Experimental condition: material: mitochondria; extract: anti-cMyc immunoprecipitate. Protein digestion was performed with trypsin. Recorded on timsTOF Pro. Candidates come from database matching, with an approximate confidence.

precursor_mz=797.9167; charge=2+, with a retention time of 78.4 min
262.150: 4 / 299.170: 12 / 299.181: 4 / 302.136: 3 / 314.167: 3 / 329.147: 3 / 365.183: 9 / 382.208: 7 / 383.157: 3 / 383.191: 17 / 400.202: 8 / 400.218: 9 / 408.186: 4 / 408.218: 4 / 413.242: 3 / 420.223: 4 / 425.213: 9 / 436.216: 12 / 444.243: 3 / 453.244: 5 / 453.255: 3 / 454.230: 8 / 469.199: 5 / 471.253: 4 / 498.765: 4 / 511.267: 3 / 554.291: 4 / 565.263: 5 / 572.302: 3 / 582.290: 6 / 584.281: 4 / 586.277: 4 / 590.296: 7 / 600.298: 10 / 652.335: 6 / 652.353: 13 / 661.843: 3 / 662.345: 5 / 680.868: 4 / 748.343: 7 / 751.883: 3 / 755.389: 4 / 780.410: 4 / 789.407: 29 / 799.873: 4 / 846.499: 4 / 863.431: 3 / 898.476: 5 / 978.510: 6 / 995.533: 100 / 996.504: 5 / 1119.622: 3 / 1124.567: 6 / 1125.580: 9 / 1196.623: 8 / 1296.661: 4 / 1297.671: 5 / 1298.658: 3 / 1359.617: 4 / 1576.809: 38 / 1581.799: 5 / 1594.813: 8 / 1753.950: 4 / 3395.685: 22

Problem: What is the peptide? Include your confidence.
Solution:
* QGITAEPVFNLYSR (prob. 99%)

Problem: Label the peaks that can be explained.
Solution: y2 = 262.15, b3 = 299.17, int(TAE) = 302.14, b4-H2O = 382.21, b4-NH3 = 383.19, b4 = 400.22, y3-NH3 = 408.19, y3 = 425.21, b5-H2O = 453.24, b5-NH3 = 454.23, b5 = 471.25, a6 = 572.30, b6-H2O = 582.29, b6 = 600.30, y5 = 652.34, precursor-NH3++ = 789.41, y7 = 898.48, y8-NH3 = 978.51, y8 = 995.53, y9 = 1124.57, y11 = 1296.66, y11 M+1 = 1297.67, precursor = 1594.81

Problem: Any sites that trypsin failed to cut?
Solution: It has none.

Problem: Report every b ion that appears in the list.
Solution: b3, b4, b5 and b6.

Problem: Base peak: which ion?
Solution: The ion at m/z 995.533 is y8, corresponding to the last 8 residues (PVFNLYSR), charge 1+.